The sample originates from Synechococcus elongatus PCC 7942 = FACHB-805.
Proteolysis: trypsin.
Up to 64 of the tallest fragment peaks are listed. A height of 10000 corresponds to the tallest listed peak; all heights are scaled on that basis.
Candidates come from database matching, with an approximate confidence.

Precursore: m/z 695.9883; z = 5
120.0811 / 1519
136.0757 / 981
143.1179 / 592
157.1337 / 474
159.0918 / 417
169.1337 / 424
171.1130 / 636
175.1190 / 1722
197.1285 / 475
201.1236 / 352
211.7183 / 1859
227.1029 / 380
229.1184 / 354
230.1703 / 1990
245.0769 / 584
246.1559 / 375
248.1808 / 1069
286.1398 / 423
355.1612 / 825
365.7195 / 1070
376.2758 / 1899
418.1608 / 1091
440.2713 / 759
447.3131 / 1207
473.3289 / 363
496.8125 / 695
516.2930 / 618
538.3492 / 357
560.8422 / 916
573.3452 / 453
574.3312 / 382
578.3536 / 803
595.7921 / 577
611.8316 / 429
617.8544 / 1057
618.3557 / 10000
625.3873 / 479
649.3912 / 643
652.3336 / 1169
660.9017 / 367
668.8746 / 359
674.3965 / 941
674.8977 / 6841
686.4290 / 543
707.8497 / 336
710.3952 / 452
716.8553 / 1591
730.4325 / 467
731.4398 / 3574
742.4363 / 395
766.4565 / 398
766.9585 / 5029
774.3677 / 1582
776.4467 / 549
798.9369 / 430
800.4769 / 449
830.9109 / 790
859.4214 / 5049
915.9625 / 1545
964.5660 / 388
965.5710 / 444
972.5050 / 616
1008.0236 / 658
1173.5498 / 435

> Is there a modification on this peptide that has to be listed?
Yes, namely a TMT 6/10/11-plex tag on the N-terminus and a TMT 6/10/11-plex tag on K2.

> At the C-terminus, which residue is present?
That is arginine (R).

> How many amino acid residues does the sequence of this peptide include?
26 residues long.

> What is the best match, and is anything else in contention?
[+229.1629]-YK[+229.1629]ELQDIIAILGLDELSEEDRQTVAR [0.99]

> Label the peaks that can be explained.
{"136.08": "Y immonium", "143.12": "int(LG-CO)", "171.11": "int(LG)", "175.12": "y1", "201.12": "int(LS)", "229.12": "int(DI)", "230.17": "intact tag", "245.08": "int(DE)", "246.16": "y2", "286.14": "int(GLD)", "365.72": "y6++", "440.27": "b3++", "496.81": "b4++", "560.84": "b5++", "574.33": "y5", "595.79": "y10++", "618.36": "b6++", "652.33": "y11++", "674.90": "b7++", "707.85": "y12-H2O++", "716.86": "y12++", "730.43": "y6", "731.44": "b8++", "766.96": "b9++", "774.37": "y13++", "830.91": "y14++", "859.42": "y15++", "915.96": "y16++", "972.51": "y17++", "1008.02": "y18++", "1173.55": "y10-NH3"}
Likely also present: [+229.1629]-ETLINQEAALFLPFPR, charge 3, m/z 696.73; its peaks: y4 516.29, b3 573.35, b4 686.43, y6 776.45, b5 800.48